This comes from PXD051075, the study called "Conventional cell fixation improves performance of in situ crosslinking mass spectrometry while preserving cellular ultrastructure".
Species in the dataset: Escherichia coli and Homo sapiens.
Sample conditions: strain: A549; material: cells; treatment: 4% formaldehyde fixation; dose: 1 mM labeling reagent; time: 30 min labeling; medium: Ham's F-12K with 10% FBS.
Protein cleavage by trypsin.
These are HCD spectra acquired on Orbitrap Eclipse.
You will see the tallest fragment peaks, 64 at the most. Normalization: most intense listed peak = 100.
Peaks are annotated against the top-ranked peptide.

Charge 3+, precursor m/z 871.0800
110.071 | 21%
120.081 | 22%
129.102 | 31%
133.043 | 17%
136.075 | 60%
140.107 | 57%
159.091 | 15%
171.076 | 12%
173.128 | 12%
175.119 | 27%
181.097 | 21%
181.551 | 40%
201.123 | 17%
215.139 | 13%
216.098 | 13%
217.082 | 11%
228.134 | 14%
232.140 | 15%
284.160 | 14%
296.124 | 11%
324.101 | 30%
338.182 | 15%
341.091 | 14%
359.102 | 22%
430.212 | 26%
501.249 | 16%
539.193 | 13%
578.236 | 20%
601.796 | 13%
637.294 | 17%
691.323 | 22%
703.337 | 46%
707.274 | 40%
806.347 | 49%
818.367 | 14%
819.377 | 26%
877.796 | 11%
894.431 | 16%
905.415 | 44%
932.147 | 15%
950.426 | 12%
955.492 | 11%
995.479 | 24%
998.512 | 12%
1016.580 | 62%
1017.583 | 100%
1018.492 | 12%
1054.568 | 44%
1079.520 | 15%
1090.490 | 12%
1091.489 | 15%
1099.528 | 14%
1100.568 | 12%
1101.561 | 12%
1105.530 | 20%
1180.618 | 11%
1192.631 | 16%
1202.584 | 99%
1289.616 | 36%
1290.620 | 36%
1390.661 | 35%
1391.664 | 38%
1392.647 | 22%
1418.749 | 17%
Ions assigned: 120.081: imm. F; 133.043: imm. C(cam); 175.119: y1; 181.097: y3^2; 430.212: b3; 578.236: y5; 601.796: y11^2; 691.323: b5; 707.274: y6; 806.347: y7; 819.377: b6; 905.415: y8; 950.426: b7; 1018.492: y9; 1090.490: b9-18; 1091.489: b9-18 iso1; 1105.530: y10; 1202.584: y11; 1289.616: y12; 1290.620: y12 iso1; 1390.661: y13; 1391.664: y13 iso1
Best hit: NMK(+56.03)NFQMASITSPSLVVEC(+57.02)GGER
Confidence: 90%
Modifications: propionylation on K3 and carbamidomethylation on C19 | Error: -2.2 ppm | Bonds covered: 15 of 22 | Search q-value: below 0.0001 | Protein match: Myoferlin (MYOF, Q9NZM1) | Location: 1315-1337 | Organism: Homo sapiens